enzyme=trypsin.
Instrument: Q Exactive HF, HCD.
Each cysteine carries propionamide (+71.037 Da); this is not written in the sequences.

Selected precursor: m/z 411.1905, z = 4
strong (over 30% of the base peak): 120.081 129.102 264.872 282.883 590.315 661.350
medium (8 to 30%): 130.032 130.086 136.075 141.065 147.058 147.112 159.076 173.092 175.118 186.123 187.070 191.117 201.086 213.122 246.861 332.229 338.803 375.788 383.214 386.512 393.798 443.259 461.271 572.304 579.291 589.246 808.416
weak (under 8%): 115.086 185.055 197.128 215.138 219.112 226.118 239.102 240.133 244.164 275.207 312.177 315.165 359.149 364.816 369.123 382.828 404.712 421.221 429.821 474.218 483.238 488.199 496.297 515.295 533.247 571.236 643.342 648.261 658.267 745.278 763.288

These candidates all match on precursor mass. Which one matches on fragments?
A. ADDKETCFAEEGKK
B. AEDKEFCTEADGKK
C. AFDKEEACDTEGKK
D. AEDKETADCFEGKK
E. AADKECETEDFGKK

It is A, ADDKETCFAEEGKK. The counts of b and y ions that match are 9 for A, 4 for B, 5 for C, 5 for D and 3 for E.

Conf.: 99%
What each peak is:
120.081	F immonium
129.102	y1-H2O
661.350	y6
590.315	y5
147.112	y1
461.271	y4
332.229	y3
159.076	a2
572.304	y5-H2O
808.416	y7
130.086	y1-NH3
443.259	y4-H2O
187.070	b2
315.165	EGK internal
488.199	DDKE internal
474.218	DKET internal
643.342	y6-H2O
404.712	y7^2
275.207	y2